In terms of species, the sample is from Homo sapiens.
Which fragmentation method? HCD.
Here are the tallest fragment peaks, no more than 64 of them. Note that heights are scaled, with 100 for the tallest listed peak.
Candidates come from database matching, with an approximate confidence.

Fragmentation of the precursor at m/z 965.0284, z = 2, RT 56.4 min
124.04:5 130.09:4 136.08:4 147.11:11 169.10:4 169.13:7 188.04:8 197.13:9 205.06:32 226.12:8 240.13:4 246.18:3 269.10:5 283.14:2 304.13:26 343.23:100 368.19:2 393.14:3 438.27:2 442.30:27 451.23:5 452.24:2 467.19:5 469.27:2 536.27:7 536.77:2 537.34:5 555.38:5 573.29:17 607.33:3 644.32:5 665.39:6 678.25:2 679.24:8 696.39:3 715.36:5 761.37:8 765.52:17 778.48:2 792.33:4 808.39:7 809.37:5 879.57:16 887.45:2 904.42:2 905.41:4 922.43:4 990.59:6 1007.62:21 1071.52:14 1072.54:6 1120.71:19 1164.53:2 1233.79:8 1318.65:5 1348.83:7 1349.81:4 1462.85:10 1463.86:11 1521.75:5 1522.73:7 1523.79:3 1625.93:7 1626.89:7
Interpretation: GM[+15.9949]VYNDLLQNPLLVPVK
Confidence in the match: near certain
Close rivals: none in contention
Mods: oxidation on M2
Elemental formula: C88H145N21O25S
Precursor mass error: -1.0 ppm
Bond coverage: 13 of 16
Taxon: Homo sapiens
Stretches of unproven order: G1-M2, N5-D6, P11-L12
Fragment assignments: 147.11: y1; 246.18: y2; 343.23: y3; 442.30: y4; 555.38: y5; 765.52: y7; 879.57: y8; 1007.62: y9; 1120.71: y10; 1233.79: y11; 1462.85: y13; 1625.93: y14; 205.06: b2; 304.13: b3; 467.19: b4; 922.43: b8; 1164.53: b10; 130.09: y1-NH3; 990.59: y9-NH3; 240.13: b3-CH4SO; 678.25: b6-H2O; 679.24: b6-NH3; 792.33: b7-NH3; 904.42: b8-H2O; 905.41: b8-NH3; 169.13: int. VP-CO; 197.13: int. VP; 393.14: int. YND; 438.27: int. NPLL; 469.27: int. LLQN; 136.08: Imm-Y; 1463.86: y13 isotope